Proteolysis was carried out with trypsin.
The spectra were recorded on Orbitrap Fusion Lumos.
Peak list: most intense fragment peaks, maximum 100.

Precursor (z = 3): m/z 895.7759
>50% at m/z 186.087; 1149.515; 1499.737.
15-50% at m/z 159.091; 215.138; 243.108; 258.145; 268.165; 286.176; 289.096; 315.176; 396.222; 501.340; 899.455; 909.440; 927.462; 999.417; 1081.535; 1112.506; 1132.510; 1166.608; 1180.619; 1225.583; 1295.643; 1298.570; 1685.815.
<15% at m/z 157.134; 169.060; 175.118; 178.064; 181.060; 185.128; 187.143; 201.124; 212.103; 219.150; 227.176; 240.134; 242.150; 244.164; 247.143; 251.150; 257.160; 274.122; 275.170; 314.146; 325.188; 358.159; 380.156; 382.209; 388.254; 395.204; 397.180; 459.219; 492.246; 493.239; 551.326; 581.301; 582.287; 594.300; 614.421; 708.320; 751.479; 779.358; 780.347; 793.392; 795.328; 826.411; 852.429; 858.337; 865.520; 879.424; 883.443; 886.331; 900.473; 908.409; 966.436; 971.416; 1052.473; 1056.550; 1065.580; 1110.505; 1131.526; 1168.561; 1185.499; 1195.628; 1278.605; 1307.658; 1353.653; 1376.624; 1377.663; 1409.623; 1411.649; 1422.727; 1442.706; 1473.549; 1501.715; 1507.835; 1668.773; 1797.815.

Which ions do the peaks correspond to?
[(275.170, "y(2) +QK"), (388.254, "y(3) +L"), (501.340, "y(4) +L"), (614.421, "y(5) +L"), (751.479, "y(6) +H"), (865.520, "y(7) +N"), (1180.619, "y(10) +DEA"), (1295.643, "y(11) +D"), (1442.706, "y(12) +F"), (1499.737, "y(13) +G"), (1685.815, "y(14) +W"), (186.087, "b(2) +NA"), (243.108, "b(3) +G"), (314.146, "b(4) +A"), (1149.515, "b(21)++"), (257.160, "y(2)-H2O"), (258.145, "y(2)-NH3"), (1668.773, "y(14)-NH3"), (169.060, "b(2)-NH3"), (397.180, "b(5)-H2O"), (581.301, "b(7)-H2O"), (582.287, "b(7)-NH3"), (1168.561, "b(11)-H2O"), (1225.583, "b(12)-H2O"), (268.165, "int. ATL-H2O"), (286.176, "int. ATL"), (159.091, "immonium W")]

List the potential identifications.
NAGATLAIC[Carbamidomethyl]QWGFDDEANHLLLQK
Estimated confidence: 99%

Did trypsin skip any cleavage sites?
No missed sites.

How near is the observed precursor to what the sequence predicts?
The mass error is +1.6 ppm, as the calculated m/z is 895.7745.